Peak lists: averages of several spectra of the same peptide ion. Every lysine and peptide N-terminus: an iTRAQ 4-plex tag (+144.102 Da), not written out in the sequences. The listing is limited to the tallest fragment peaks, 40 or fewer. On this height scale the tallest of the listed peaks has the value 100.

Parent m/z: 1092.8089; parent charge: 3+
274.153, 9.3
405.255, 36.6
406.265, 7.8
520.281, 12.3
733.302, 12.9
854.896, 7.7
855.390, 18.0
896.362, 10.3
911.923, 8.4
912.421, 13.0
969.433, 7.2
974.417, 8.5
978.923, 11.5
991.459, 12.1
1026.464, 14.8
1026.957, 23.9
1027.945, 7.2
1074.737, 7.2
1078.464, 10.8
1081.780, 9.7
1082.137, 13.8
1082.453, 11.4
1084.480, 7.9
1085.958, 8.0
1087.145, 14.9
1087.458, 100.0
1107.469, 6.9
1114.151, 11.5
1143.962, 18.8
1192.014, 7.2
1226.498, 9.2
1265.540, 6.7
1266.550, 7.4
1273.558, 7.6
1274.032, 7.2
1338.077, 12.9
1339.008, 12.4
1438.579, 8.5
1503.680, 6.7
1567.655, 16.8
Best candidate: EGSADEYSQDNNNNKTDDQNNDDNK 0.90
Elemental formula: C120[13C]9H198N39[15N]3O58; Explained intensity: 33%; Bonds covered: 10 of 24; Order not shown by the fragments: G2-E6, S8-D10, N14-D17, Q19-D22, N24-K25
Peak annotations:
* 274.153 = b1
* 405.255 = y2
* 406.265 = y2 isotope
* 520.281 = y3
* 733.302 = b6
* 854.896 = y12++
* 896.362 = b7
* 911.923 = y13++
* 912.421 = y13++ isotope
* 969.433 = b15-NH3++
* 974.417 = y7-NH3
* 991.459 = y7
* 1085.958 = b17++
* 1087.145 = precursor-NH3+++
* 1226.498 = b10

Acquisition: The biological source of the sample is Plasmodium falciparum. Peptide fragmentation: HCD.